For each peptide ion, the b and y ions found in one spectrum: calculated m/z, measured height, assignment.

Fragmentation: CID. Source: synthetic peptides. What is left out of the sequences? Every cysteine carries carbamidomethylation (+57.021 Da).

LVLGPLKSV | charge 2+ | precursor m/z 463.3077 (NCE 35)
  mz:205.118 int:4 y2
  mz:213.160 int:39 b2
  mz:272.179 int:5 y5++
  mz:326.244 int:11 b3
  mz:333.213 int:3 y3
  mz:357.231 int:24 y7++
  mz:383.265 int:9 b4
  mz:404.768 int:4 b8++
  mz:406.766 int:1 y8++
  mz:543.350 int:22 y5
  mz:593.402 int:3 b6
  mz:600.372 int:36 y6
  mz:713.456 int:100 y7
  mz:721.497 int:6 b7
  mz:808.529 int:5 b8
  mz:812.524 int:2 y8

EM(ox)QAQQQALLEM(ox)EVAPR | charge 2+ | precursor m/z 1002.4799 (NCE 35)
  mz:343.209 int:35 y3
  mz:405.144 int:2 b3
  mz:442.277 int:9 y4
  mz:476.181 int:3 b4
  mz:571.320 int:14 y5
  mz:572.805 int:2 y10++
  mz:604.240 int:6 b5
  mz:636.834 int:1 y11++
  mz:700.864 int:3 y12++
  mz:718.355 int:41 y6
  mz:732.298 int:6 b6
  mz:764.893 int:2 y13++
  mz:847.398 int:100 y7
  mz:860.357 int:11 b7
  mz:864.441 int:8 y15++
  mz:931.394 int:16 b8
  mz:937.959 int:9 y16++
  mz:960.482 int:99 y8
  mz:1044.478 int:24 b9
  mz:1073.566 int:56 y9
  mz:1144.603 int:45 y10
  mz:1157.562 int:36 b10
  mz:1272.662 int:41 y11
  mz:1286.604 int:14 b11
  mz:1400.720 int:29 y12
  mz:1433.640 int:3 b12
  mz:1528.779 int:16 y13
  mz:1562.682 int:5 b13
  mz:1599.816 int:9 y14
  mz:1661.751 int:46 b14
  mz:1727.875 int:2 y15
  mz:1732.788 int:50 b15

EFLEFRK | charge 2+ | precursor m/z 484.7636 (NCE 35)
  mz:147.113 int:4 y1
  mz:277.118 int:35 b2
  mz:290.166 int:3 y4++
  mz:303.214 int:17 y2
  mz:346.708 int:36 y5++
  mz:390.202 int:7 b3
  mz:411.711 int:6 b6++
  mz:420.242 int:85 y6++
  mz:450.282 int:86 y3
  mz:519.245 int:9 b4
  mz:579.325 int:85 y4
  mz:666.313 int:2 b5
  mz:692.409 int:100 y5
  mz:822.414 int:27 b6
  mz:839.477 int:3 y6

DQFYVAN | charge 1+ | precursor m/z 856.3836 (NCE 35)
  mz:244.093 int:1 b2
  mz:391.161 int:10 b3
  mz:466.230 int:7 y4
  mz:554.225 int:27 b4
  mz:613.298 int:12 y5
  mz:653.293 int:100 b5
  mz:724.330 int:97 b6
  mz:741.357 int:2 y6

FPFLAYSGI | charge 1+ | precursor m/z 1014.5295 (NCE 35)
  mz:392.197 int:5 b3
  mz:439.219 int:4 y4
  mz:505.281 int:18 b4
  mz:510.256 int:5 y5
  mz:576.318 int:46 b5
  mz:623.340 int:16 y6
  mz:739.381 int:100 b6
  mz:770.408 int:4 y7
  mz:826.413 int:43 b7
  mz:867.461 int:10 y8
  mz:883.435 int:39 b8

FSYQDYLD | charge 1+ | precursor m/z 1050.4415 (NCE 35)
  mz:398.171 int:1 b3
  mz:525.219 int:1 y4
  mz:526.230 int:8 b4
  mz:641.257 int:13 b5
  mz:653.278 int:6 y5
  mz:804.320 int:43 b6
  mz:816.341 int:12 y6
  mz:903.373 int:4 y7
  mz:917.404 int:100 b7

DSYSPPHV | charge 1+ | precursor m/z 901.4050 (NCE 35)
  mz:255.145 int:5 y2
  mz:352.198 int:10 y3
  mz:449.251 int:100 y4
  mz:536.283 int:19 y5
  mz:550.214 int:2 b5
  mz:647.267 int:2 b6
  mz:699.346 int:4 y6
  mz:784.326 int:29 b7
  mz:786.378 int:30 y7

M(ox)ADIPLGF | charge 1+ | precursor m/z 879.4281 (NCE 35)
  mz:334.107 int:5 b3
  mz:336.192 int:1 y3
  mz:433.245 int:100 y4
  mz:447.191 int:13 b4
  mz:544.244 int:4 b5
  mz:546.329 int:5 y5
  mz:657.328 int:10 b6
  mz:714.349 int:10 b7

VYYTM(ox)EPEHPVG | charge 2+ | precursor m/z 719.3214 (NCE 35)
  mz:263.139 int:11 b2
  mz:272.160 int:7 y3
  mz:382.682 int:2 y7++
  mz:409.219 int:9 y4
  mz:426.202 int:11 b3
  mz:456.200 int:6 y8++
  mz:506.724 int:5 y9++
  mz:527.250 int:7 b4
  mz:538.262 int:5 y5
  mz:583.745 int:5 b9++
  mz:588.255 int:100 y10++
  mz:632.271 int:15 b10++
  mz:635.315 int:98 y6
  mz:669.787 int:25 y11++
  mz:674.285 int:35 b5
  mz:681.805 int:87 b11++
  mz:764.357 int:40 y7
  mz:803.328 int:53 b6
  mz:900.381 int:5 b7
  mz:911.393 int:24 y8
  mz:1012.440 int:42 y9
  mz:1029.423 int:6 b8
  mz:1166.482 int:15 b9
  mz:1175.504 int:41 y10

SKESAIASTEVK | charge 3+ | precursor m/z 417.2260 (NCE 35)
  mz:216.134 int:8 b2
  mz:238.639 int:5 y4++
  mz:246.181 int:10 y2
  mz:252.127 int:8 b5++
  mz:282.155 int:18 y5++
  mz:308.669 int:100 b6++
  mz:317.674 int:54 y6++
  mz:344.187 int:72 b7++
  mz:345.177 int:10 b3
  mz:374.216 int:31 y7++
  mz:375.224 int:15 y3
  mz:387.703 int:23 b8++
  mz:438.227 int:5 b9++
  mz:476.271 int:15 y4
  mz:503.246 int:74 b5
  mz:517.772 int:3 y10++
  mz:552.283 int:8 b11++
  mz:563.304 int:72 y5
  mz:616.330 int:72 b6
  mz:634.341 int:79 y6
  mz:687.367 int:8 b7

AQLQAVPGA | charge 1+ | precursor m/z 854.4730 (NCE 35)
  mz:313.187 int:2 b3
  mz:441.246 int:1 b4
  mz:512.283 int:3 b5
  mz:611.351 int:100 b6
  mz:708.404 int:1 b7
  mz:765.425 int:3 b8

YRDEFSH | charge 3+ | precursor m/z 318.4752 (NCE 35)
  mz:156.077 int:15 y1
  mz:160.589 int:5 b2++
  mz:195.592 int:23 y3++
  mz:218.103 int:18 b3++
  mz:243.109 int:62 y2
  mz:260.114 int:26 y4++
  mz:282.624 int:100 b4++
  mz:356.158 int:10 b5++
  mz:390.177 int:97 y3
  mz:395.678 int:49 y6++
  mz:435.199 int:15 b3
  mz:519.220 int:8 y4
  mz:564.241 int:18 b4

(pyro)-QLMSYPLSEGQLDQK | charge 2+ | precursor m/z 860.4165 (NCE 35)
  mz:275.171 int:2 y2
  mz:356.164 int:11 b3
  mz:390.198 int:7 y3
  mz:409.206 int:3 y7++
  mz:443.196 int:6 b4
  mz:503.282 int:6 y4
  mz:557.791 int:9 y10++
  mz:606.259 int:10 b5
  mz:631.341 int:5 y5
  mz:639.322 int:15 y11++
  mz:682.838 int:12 y12++
  mz:688.362 int:19 y6
  mz:703.312 int:3 b6
  mz:748.359 int:13 y13++
  mz:804.901 int:3 y14++
  mz:816.396 int:14 b7
  mz:817.405 int:17 y7
  mz:903.428 int:4 b8
  mz:904.437 int:25 y8
  mz:1017.521 int:2 y9
  mz:1032.471 int:2 b9
  mz:1089.492 int:2 b10
  mz:1114.574 int:100 y10
  mz:1217.551 int:2 b11
  mz:1277.637 int:3 y11
  mz:1330.635 int:6 b12
  mz:1445.662 int:2 b13
  mz:1573.720 int:1 b14

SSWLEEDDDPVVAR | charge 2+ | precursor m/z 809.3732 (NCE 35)
  mz:246.156 int:22 y2
  mz:345.224 int:18 y3
  mz:361.151 int:17 b3
  mz:444.293 int:6 y4
  mz:474.235 int:23 b4
  mz:508.238 int:2 y9++
  mz:541.346 int:63 y5
  mz:572.759 int:1 y10++
  mz:603.277 int:39 b5
  mz:629.302 int:15 y11++
  mz:656.373 int:44 y6
  mz:722.341 int:59 y12++
  mz:732.320 int:20 b6
  mz:765.857 int:7 y13++
  mz:771.400 int:32 y7
  mz:847.347 int:14 b7
  mz:886.427 int:64 y8
  mz:962.374 int:19 b8
  mz:1015.469 int:100 y9
  mz:1077.401 int:45 b9
  mz:1144.512 int:97 y10
  mz:1174.453 int:4 b10
  mz:1257.596 int:34 y11
  mz:1273.522 int:20 b11
  mz:1372.590 int:58 b12
  mz:1443.627 int:15 b13